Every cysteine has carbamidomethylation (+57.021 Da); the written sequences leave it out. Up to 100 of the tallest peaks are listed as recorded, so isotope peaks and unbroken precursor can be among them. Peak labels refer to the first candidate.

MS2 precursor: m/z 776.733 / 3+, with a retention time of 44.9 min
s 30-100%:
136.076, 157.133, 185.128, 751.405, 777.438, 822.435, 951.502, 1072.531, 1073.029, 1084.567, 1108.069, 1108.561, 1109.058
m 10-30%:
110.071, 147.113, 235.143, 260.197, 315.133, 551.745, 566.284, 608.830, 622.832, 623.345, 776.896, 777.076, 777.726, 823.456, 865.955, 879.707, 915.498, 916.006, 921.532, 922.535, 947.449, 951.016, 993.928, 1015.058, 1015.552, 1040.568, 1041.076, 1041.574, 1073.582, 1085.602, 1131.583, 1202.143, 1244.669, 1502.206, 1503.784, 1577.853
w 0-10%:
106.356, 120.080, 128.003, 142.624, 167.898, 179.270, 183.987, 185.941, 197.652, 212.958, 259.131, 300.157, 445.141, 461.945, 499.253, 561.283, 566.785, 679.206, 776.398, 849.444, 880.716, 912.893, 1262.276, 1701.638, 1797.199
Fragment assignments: imm F = 120.080, imm Y = 136.076, y1 = 147.113, a2 = 157.133, b2 = 185.128, y2 = 260.197, b3 = 300.157, internal ADQ = 315.133, b5 = 499.253, b10(2+) = 566.284, b10(2+) M+1 = 566.785, b11(2+) = 622.832, y5 = 623.345, y6 = 751.405, y7 = 822.435, y14(2+) = 865.955, y15(2+) = 915.498, y15(2+) M+1 = 916.006, y16(2+) = 951.016, y18(2+) = 1072.531, y18(2+) M+1 = 1073.029, y9 = 1084.567, y19(2+) = 1108.069
Putative IDs:
  LADQAVRTM[Oxidation]EIYVAQFSEIK 0.99
PTMs: oxidation on M9 | Chemical formula: C103H166N26O33S | Calculated mass: 2327.1831 Da | Matched intensity: 41% | Source protein: Bridging integrator 2 (BIN2, Q9UBW5) | Order not fixed by the main ion series: R7-E10, Y12-V13, F16-E18

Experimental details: Origin (species): Homo sapiens. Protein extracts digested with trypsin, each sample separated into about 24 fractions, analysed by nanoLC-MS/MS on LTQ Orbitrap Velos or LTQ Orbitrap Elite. The proteins were cleaved with trypsin. Acquired with HCD fragmentation.